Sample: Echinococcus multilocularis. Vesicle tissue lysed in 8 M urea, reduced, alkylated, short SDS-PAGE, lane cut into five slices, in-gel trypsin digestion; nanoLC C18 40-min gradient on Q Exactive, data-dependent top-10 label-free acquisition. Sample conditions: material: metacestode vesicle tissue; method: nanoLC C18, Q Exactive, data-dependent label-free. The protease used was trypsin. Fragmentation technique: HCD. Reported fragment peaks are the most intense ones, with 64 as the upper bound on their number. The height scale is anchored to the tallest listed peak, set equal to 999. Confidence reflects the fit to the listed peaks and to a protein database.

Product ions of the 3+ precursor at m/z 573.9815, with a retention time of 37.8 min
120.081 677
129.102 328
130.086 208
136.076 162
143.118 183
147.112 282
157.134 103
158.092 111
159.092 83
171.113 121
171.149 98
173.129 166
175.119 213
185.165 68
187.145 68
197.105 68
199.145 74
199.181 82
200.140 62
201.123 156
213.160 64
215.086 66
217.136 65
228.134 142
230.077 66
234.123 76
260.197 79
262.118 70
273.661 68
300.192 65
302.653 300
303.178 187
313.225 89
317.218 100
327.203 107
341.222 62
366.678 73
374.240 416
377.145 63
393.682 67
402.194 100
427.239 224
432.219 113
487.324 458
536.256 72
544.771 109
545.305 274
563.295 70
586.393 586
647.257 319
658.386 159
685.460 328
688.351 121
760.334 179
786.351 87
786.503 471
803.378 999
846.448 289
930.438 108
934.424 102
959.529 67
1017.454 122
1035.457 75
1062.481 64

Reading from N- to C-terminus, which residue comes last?
K = lysine.

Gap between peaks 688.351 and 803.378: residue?
The peaks are 115.027 apart, matching aspartate (D) with residue mass 115.027.

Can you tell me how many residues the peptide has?
16 amino acid residues.

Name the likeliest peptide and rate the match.
1. GRVNFNDMTVVLGGIK (99%)

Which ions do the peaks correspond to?
ion	m/z
b7	803.378
F immonium	120.081
y6	586.393
y8	786.503
y5	487.324
y4	374.240
y1-H2O	129.102
y7	685.460
y1	147.112
b4	427.239
y1-NH3	130.086
internal LG-CO	143.118
internal TV-CO	173.129
internal TV	201.123
internal LGG	228.134
b9-H2O	1017.454
internal LG	171.113
b6	688.351
internal VLGG	327.203
b8	934.424
y3	317.218
b7^2	402.194
internal VV-CO	171.149
b7-NH3	786.351
y2	260.197
internal NF-CO	234.123
b9	1035.457
internal VV	199.145
internal NF	262.118
b2-NH3	197.105
internal VL-CO	185.165
b7-NH3^2	393.682
internal ND	230.077
y3-NH3	300.192
internal VL	213.160
internal FND	377.145

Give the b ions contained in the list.
b4, b6, b7, b8 and b9.

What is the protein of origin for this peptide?
glutamine--fructose-6-phosphate transaminase (isomerizing) (EmuJ_000097800, A0A087VYF2), residues 367 to 382.